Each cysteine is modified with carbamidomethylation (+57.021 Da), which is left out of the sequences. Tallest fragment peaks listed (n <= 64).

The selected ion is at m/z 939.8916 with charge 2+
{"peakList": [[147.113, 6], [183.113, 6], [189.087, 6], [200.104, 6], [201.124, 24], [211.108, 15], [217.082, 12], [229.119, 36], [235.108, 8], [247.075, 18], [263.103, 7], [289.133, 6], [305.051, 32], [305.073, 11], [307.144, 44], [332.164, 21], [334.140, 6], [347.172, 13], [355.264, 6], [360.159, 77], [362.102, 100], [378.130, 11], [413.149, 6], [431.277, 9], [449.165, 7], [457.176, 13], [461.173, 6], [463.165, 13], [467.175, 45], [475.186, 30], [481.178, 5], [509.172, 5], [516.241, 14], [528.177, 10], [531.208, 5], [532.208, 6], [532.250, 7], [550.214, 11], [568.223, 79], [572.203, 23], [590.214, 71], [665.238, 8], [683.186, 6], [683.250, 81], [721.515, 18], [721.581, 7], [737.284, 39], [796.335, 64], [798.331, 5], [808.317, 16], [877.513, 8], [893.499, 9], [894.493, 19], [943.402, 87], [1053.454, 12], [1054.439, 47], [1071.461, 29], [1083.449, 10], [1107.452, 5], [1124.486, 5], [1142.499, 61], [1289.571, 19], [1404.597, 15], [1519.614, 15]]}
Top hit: (+27.99)-TVMDDFAQFLDTCCK (90%)
Modified residues: formylation on the N-terminus
Chemical formula: C79H119N19O28S3
Calculated monoisotopic mass: 1877.7634 Da
Bond coverage: 13 of 14
Protein: Albumin (Alb, P07724)
Protein's organism: Mus musculus
Measured neutral mass: 1877.769 Da
Annotated peaks:
147.11	y1
189.09	internal DT-CO
200.10	internal AQ
201.12	a2
211.11	b2-H2O
217.08	internal DT
229.12	b2
235.11	internal DF-CO
247.08	internal MD
263.10	internal DF
289.13	y2-H2O
307.14	y2
332.16	a3
334.14	internal DFA
347.17	internal FAQ
360.16	b3
362.10	internal MDD
378.13	internal DDF
449.17	y3-H2O
457.18	b4-H2O
461.17	internal VMDD
467.18	y3
475.19	b4
509.17	internal MDDF
550.21	y4-H2O
568.22	y4
572.20	b5-H2O
590.21	b5
665.24	y5-H2O
683.25	y5
737.28	b6
796.34	y6
808.32	b7
943.40	y7
1053.45	y8-H2O
1054.44	y8-NH3
1071.46	y8
1083.45	b9
1124.49	y9-H2O
1142.50	y9
1289.57	y10
1404.60	y11
1519.61	y12

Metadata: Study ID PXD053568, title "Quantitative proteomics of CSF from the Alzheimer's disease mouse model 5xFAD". The material is from Mus musculus. Sample conditions: material: cerebrospinal fluid. The protease used was trypsin. Measured on Q Exactive HF (HCD).